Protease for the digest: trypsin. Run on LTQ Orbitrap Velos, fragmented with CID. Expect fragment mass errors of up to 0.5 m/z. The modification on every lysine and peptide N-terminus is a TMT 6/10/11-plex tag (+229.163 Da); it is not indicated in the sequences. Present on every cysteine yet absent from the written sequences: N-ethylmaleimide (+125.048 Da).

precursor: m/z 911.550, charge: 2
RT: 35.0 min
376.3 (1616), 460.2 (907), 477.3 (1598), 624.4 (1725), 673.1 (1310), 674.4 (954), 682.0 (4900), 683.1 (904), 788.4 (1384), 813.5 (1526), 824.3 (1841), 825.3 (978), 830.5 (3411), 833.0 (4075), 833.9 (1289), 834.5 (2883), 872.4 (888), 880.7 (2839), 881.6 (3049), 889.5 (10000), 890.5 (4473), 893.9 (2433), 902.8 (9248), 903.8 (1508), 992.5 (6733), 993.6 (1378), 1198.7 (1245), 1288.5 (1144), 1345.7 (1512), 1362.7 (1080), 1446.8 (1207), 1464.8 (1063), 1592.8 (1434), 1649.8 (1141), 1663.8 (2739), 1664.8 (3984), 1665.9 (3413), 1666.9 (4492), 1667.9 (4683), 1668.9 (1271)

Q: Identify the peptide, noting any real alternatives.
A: TETIRPASIFTK [very high]

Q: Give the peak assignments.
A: 376.3: y1, 460.2: b2, 477.3: y2, 624.4: y3, 674.4: b4, 682.0: y10++, 813.5: b5-NH3, 824.3: y5, 825.3: y5 13C, 830.5: b5, 902.8: precursor-H2O++, 992.5: y7, 993.6: y7 13C, 1198.7: b9, 1345.7: b10, 1362.7: y10, 1446.8: b11

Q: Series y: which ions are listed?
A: y1, y2, y3, y5, y7 and y10.

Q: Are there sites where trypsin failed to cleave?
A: No, none.